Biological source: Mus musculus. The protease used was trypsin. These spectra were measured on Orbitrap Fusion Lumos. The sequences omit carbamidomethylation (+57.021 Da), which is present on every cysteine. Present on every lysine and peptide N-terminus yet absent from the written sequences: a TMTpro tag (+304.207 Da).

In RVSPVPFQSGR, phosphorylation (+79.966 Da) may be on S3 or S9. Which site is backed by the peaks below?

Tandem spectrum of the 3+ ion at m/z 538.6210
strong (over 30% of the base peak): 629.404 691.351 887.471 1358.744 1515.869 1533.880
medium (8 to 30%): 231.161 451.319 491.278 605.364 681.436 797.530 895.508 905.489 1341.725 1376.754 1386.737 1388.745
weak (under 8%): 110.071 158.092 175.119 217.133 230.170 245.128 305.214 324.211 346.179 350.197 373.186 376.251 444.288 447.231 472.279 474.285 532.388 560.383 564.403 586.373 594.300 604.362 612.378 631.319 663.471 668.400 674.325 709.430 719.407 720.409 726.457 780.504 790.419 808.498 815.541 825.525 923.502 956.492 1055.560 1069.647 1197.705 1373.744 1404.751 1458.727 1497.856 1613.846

The site of modification is S3; the peptide is RVS[Phospho]PVPFQSGR. Ion evidence (y5 at 594.300, y6 at 691.351 and y8 at 887.471) fits S3, not S9.

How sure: 0.99
Identified fragments: 629.404 b3-H3PO4, 691.351 y6, 887.471 y8, 231.161 b1++, 895.508 a5, 905.489 b5-H2O, 825.525 b5-H3PO4, 532.388 a2, 175.119 y1, 373.186 int. PFQ, 594.300 y5, 674.325 y6-NH3, 1613.846 precursor, 447.231 y4, 956.492 y9-H3PO4, 305.214 cleaved tag, 1055.560 y10-H3PO4, 923.502 b5, 726.457 b4-H3PO4, 158.092 y1-NH3, 346.179 y6++, 1197.705 b8-H3PO4, 790.419 y7, 1069.647 b7-H3PO4, 560.383 b2